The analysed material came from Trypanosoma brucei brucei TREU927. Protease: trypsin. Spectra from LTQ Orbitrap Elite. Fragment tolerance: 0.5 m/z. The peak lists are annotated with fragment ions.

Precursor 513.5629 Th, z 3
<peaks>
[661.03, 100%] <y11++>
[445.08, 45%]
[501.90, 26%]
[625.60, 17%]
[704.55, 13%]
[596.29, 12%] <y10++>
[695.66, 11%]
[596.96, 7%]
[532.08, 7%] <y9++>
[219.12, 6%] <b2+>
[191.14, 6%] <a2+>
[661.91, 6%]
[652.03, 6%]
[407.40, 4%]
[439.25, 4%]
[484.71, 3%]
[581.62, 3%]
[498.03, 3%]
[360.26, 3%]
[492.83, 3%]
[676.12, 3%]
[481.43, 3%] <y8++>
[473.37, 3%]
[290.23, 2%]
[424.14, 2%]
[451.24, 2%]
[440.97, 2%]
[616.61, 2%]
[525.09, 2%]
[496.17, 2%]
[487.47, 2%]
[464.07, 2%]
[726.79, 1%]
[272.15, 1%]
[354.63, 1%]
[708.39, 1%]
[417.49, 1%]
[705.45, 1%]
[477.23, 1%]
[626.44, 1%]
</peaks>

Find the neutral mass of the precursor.
From (m/z − 1.00728) × 3 we get 1537.667 Da.

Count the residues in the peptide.
It contains 13 residues.

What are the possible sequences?
  SMEETDAEREVSR (near certain)

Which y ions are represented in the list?
y8, y9, y10 and y11.

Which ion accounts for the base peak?
The signal at m/z 661.03 corresponds to y11++, namely the last 11 residues (EETDAEREVSR), charge 2+.